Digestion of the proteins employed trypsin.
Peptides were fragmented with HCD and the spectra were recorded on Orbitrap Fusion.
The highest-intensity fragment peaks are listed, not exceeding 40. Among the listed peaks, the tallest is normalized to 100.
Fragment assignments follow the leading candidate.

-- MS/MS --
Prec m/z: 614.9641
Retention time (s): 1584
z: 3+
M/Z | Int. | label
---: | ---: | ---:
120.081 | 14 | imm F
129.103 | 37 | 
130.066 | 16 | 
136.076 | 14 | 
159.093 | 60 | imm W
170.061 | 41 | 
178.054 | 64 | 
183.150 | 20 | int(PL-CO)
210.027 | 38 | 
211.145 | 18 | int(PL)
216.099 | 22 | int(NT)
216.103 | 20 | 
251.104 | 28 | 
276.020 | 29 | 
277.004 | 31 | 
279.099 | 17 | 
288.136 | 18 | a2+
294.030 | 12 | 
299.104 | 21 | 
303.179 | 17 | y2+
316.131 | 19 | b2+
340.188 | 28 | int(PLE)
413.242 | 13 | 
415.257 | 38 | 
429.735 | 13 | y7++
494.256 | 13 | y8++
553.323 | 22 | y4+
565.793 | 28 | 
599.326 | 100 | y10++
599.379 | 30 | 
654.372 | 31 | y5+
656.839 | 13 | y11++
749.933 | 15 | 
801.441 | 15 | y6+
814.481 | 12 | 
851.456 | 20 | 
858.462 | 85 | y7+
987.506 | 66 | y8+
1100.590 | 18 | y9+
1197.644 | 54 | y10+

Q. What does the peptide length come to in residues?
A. Number of residues: 15.

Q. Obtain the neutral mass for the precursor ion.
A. A neutral mass of 1841.870 Da follows from (m/z − 1.00728) × 3.

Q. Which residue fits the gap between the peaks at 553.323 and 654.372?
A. The difference is 101.049, which corresponds to threonine (T), residue mass 101.048.

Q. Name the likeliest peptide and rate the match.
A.
  WENTDPLEGFTHIQR | 0.99

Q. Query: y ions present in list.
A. y2, y4, y5, y6, y7, y8, y9, y10 and y11.

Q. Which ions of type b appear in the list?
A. b2.